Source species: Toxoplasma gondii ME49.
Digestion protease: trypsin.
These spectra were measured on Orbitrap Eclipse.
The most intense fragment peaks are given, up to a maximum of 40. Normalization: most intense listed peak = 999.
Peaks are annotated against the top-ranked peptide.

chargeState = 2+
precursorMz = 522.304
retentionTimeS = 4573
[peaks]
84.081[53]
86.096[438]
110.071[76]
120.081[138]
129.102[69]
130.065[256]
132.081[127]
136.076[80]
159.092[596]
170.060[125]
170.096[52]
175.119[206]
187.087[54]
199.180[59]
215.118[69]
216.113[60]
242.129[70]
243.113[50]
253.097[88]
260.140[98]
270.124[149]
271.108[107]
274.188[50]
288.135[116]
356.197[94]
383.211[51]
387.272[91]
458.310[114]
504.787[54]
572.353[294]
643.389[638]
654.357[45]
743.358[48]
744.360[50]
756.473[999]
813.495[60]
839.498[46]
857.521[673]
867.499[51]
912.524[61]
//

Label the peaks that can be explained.
86.096 = L/I immonium, 159.092 = W immonium, 175.119 = y1+, 260.140 = a2+, 270.124 = b2-H2O+, 274.188 = y2+, 288.135 = b2+, 383.211 = b3-H2O+, 387.272 = y3+, 458.310 = y4+, 572.353 = y5+, 643.389 = y6+, 756.473 = y7+, 857.521 = y8+

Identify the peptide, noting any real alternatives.
WTLANALVR, probability 99%

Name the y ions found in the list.
y1, y2, y3, y4, y5, y6, y7 and y8.

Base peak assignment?
Assignment for m/z 756.473: y7+, i.e. the last 7 residues (LANALVR), charge 1+.

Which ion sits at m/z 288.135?
That peak, m/z 288.135, is b2+: the first 2 residues (WT), charge 1+.

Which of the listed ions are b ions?
b2.